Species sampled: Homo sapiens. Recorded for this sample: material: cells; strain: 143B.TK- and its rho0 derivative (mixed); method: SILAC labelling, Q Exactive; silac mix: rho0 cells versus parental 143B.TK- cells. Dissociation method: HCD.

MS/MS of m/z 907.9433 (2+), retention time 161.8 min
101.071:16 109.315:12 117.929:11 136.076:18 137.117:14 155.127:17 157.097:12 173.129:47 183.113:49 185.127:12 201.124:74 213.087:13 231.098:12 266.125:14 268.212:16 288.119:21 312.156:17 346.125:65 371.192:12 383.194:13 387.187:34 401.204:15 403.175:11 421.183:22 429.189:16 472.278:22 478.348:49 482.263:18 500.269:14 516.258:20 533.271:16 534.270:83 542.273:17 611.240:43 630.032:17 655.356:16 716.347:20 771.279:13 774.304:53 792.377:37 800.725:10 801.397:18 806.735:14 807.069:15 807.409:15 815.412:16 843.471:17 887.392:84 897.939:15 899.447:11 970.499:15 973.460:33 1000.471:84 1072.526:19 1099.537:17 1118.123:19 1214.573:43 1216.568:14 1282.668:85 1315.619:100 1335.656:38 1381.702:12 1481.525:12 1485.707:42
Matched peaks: 1315.62 y11 | 887.39 y7 | 1000.47 y8 | 201.12 b2 | 346.13 y3 | 774.30 y6 | 183.11 b2-H2O | 173.13 a2 | 611.24 y5 | 1214.57 y10 | 1485.71 y13 | 387.19 b4 | 472.28 a5 | 288.12 internal TEG | 716.35 b7 | 136.08 imm. Y | 482.26 b5-H2O | 312.16 b3-H2O | 1099.54 y9 | 542.27 internal LYHQ | 815.41 b8 | 429.19 internal YHQ | 101.07 imm. Q | 401.20 internal TEGL | 500.27 b5 | 266.13 internal HQ | 213.09 internal PD | 231.10 internal TE
Best candidate: VTEGLTDVILYHQPDD 0.99
Matched intensity: 56% | Backbone bonds with an ion: 11 of 15 | Protein match: Heterogeneous nuclear ribonucleoprotein Q (SYNCRIP, O60506) | Protein positions: 266-281 | Species: Homo sapiens | Precursor neutral mass: 1813.872 Da